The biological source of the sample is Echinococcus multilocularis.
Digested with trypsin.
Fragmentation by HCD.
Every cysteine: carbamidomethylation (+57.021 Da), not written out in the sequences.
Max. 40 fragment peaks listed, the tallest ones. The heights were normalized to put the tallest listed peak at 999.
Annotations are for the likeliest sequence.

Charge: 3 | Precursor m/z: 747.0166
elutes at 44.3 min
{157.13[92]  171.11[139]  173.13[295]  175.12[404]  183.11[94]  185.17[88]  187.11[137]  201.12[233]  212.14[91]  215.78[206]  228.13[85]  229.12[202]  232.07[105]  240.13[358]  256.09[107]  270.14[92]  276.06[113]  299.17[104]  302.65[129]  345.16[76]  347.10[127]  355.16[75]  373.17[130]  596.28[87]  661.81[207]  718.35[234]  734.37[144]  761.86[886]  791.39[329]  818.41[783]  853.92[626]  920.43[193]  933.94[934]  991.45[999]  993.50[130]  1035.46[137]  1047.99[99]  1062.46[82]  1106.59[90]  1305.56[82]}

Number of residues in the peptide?
20 residues in total.

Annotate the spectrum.
175.12	y1+
734.37	y6+
791.39	y7+
920.43	y8+
1035.46	y9+
596.28	y10++
661.81	y11++
718.35	y12++
761.86	y13++
818.41	y14++
853.92	y15++
933.94	y16++
991.45	y17++
1047.99	y18++
373.17	b4+
240.13	b3-H2O+
355.16	b4-H2O+
173.13	int. SL-CO
183.11	int. SL-H2O
201.12	int. SL
229.12	int. LD
232.07	int. CA
276.06	int. DC
345.16	int. CAL
347.10	int. DCA

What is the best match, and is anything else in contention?
1) GSLDCALSIMRDEGPMSLMR: 0.99

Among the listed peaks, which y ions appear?
y1, y6, y7, y8, y9, y10, y11, y12, y13, y14, y15, y16, y17 and y18.